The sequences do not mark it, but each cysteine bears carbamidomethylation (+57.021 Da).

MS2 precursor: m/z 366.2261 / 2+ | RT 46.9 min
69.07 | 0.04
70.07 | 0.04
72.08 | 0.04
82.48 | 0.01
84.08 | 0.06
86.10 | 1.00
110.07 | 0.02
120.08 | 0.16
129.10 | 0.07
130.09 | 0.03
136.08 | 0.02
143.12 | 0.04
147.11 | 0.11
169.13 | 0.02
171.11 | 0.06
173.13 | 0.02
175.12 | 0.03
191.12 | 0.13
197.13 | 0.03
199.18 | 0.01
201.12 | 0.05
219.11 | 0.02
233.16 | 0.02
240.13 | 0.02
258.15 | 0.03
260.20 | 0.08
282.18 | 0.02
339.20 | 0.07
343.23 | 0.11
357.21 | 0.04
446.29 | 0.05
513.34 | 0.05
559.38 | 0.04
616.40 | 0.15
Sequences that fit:
1. AFGIPVK (confidence 0.75)
Measured neutral mass: 730.438 Da
Annotation: 70.07 = immonium P, 72.08 = immonium V, 84.08 = immonium K-NH3, 86.10 = immonium L/I, 120.08 = immonium F, 129.10 = y1-H2O, 130.09 = y1-NH3, 143.12 = int(GI-CO), 147.11 = y1, 169.13 = int(PV-CO), 171.11 = int(GI), 191.12 = a2, 197.13 = int(PV), 219.11 = b2, 343.23 = y3, 357.21 = precursor-H2O^2, 513.34 = y5

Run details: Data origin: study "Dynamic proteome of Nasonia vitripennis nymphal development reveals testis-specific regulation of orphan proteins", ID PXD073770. Species sampled: Nasonia vitripennis. Digestion: trypsin. Data were collected on Q Exactive HF.